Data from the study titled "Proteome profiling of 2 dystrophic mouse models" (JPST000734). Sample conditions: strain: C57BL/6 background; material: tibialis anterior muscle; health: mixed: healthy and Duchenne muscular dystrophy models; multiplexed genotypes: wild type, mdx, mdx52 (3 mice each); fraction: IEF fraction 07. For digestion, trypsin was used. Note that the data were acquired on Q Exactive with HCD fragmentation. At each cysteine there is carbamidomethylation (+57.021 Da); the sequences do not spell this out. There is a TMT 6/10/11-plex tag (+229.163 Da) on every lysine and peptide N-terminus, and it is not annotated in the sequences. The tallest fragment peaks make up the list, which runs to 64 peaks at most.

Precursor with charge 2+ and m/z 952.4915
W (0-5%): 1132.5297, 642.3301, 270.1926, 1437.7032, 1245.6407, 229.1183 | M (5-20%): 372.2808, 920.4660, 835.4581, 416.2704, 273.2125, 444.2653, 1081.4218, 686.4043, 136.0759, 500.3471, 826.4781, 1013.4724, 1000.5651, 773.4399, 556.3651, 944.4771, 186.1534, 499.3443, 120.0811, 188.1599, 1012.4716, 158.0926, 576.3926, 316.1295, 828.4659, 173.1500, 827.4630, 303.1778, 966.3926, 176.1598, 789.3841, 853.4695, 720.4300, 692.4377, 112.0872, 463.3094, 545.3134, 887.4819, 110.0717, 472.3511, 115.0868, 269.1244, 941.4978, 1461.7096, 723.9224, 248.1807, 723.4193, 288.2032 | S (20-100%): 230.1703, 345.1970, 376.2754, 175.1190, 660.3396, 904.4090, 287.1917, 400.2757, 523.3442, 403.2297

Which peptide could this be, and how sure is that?
DVTDEDLNSYFK
Certainty: 0.99
Also possible: none found

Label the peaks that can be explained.
120.0811 imm(F) | 136.0759 imm(Y) | 230.1703 cleaved tag | 345.1970 b1 | 376.2754 y1 | 416.2704 a2 | 444.2653 b2 | 523.3442 y2 | 545.3134 b3 | 642.3301 b4-H2O | 660.3396 b4 | 686.4043 y3 | 773.4399 y4 | 789.3841 b5 | 887.4819 y5 | 904.4090 b6 | 1000.5651 y6

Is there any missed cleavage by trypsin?
No missed sites.

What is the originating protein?
3-hydroxyisobutyryl-CoA hydrolase, mitochondrial (Hibch, Q8QZS1), residues 365 to 376.

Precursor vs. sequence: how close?
Using the theoretical m/z of 952.4881, one obtains an error of +3.6 ppm.

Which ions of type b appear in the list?
b1, b2, b3, b4, b5 and b6.